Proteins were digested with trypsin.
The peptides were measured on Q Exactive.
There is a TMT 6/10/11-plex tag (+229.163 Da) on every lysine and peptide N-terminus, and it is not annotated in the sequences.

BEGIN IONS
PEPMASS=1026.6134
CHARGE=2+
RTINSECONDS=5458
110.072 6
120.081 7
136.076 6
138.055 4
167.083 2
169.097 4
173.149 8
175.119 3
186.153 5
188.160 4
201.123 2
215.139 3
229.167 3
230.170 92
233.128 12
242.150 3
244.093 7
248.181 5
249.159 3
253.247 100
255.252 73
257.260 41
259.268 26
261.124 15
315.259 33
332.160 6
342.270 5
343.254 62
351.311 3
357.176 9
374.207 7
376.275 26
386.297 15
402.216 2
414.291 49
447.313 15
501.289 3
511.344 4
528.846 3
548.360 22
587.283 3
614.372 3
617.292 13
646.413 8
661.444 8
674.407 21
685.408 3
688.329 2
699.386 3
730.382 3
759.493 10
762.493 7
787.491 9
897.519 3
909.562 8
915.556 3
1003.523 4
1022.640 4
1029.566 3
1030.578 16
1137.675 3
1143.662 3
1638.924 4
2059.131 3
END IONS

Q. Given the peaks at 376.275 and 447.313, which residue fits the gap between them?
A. The step is 71.038; alanine (A) has residue mass 71.037 and matches it.

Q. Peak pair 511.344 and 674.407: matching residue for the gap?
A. The peaks are 163.063 apart, matching tyrosine (Y) with residue mass 163.063.

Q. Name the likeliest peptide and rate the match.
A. LAPYIQDIFTITAK
Estimated confidence: near certain

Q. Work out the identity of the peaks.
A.
y1+: 376.275
y2+: 447.313
y3+: 548.360
y4+: 661.444
y5+: 762.493
y6+: 909.562
y7+: 1022.640
y8+: 1137.675
y12+: 1638.924
b1+: 343.254
b2+: 414.291
b3+: 511.344
b4+: 674.407
b5+: 787.491
b6+: 915.556
b7+: 1030.578
b8+: 1143.662
a1+: 315.259
a2+: 386.297
a4+: 646.413
a5+: 759.493
int APY: 332.160
int IQD: 357.176
int PYI: 374.207
int PYIQD: 617.292
int PYIQDI: 730.382
imm(F): 120.081
imm(Y): 136.076
cleaved tag: 230.170

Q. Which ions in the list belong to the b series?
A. b1, b2, b3, b4, b5, b6, b7 and b8.

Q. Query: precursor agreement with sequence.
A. m/z (calc) = 1026.6109; error = +2.4 ppm.